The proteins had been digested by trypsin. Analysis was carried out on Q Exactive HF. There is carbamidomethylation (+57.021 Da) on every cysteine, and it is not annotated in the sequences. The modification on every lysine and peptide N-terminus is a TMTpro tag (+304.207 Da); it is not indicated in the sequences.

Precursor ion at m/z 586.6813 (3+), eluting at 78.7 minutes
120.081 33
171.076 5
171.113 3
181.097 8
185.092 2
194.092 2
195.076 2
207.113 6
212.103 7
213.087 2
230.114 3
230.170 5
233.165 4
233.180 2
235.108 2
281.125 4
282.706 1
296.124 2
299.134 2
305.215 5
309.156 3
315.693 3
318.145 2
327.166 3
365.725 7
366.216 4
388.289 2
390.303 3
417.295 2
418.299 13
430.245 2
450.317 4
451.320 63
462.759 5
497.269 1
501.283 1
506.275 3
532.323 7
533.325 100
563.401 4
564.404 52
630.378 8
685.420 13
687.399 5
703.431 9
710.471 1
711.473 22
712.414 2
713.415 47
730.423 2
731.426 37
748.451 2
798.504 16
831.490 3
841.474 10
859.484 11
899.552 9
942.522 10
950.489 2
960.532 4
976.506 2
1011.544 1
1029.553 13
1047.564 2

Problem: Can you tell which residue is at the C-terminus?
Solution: Residue: lysine (K).

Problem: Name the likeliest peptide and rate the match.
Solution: LDPTQTSFLK (99%)

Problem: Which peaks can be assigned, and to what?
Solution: 120.081: F immonium; 185.092: internal-DP-CO; 207.113: internal-SF-CO; 212.103: internal-TQ-H2O; 213.087: internal-DP; 230.114: internal-TQ; 235.108: internal-SF; 282.706: y2^2; 305.215: intact tag; 309.156: internal-PTQ-H2O; 327.166: internal-PTQ; 390.303: a1; 418.299: b1; 451.320: y1; 533.325: b2; 564.404: y2; 630.378: b3; 703.431: a4; 711.473: y3; 713.415: b4-H2O; 731.426: b4; 798.504: y4; 831.490: a5; 841.474: b5-H2O; 859.484: b5; 899.552: y5; 942.522: b6-H2O; 960.532: b6; 1029.553: b7-H2O; 1047.564: b7

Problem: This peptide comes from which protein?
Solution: Protein NDRG2 (Ndrg2, Q8VBU2), residues 278 to 287.

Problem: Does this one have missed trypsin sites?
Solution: There are none.